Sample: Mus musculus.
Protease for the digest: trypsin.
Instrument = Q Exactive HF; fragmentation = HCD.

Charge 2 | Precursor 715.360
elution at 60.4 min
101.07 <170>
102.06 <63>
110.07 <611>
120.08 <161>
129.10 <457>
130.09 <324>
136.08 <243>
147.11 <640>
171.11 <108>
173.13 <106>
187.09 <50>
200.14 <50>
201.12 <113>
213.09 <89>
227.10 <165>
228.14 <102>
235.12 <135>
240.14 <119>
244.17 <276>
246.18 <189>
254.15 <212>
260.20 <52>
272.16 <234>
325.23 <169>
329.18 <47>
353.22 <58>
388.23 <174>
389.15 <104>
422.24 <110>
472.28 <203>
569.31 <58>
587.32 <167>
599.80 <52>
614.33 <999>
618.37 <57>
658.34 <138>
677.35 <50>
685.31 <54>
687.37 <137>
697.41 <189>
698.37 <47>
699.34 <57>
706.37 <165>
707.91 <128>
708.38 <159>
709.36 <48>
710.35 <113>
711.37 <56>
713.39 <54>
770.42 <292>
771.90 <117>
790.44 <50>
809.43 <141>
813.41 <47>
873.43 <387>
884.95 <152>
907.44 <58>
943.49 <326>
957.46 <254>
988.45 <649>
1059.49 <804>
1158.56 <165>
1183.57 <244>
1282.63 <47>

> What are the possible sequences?
LGTVADCGVPEARAA [99%]

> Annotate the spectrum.
388.23 y4; 614.33 y6; 713.39 y7; 770.42 y8; 873.43 y9; 988.45 y10; 1059.49 y11; 1158.56 y12; 171.11 b2; 272.16 b3; 254.15 b3-H2O; 353.22 b4-H2O; 244.17 a3; 329.18 int GTVA; 389.15 int VADC; 102.06 E immonium

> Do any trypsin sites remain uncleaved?
1 missed, following R13.

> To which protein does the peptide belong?
Succinate-semialdehyde dehydrogenase, mitochondrial (Aldh5a1, Q8BWF0), residues 75 to 89.

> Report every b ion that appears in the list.
b2 and b3.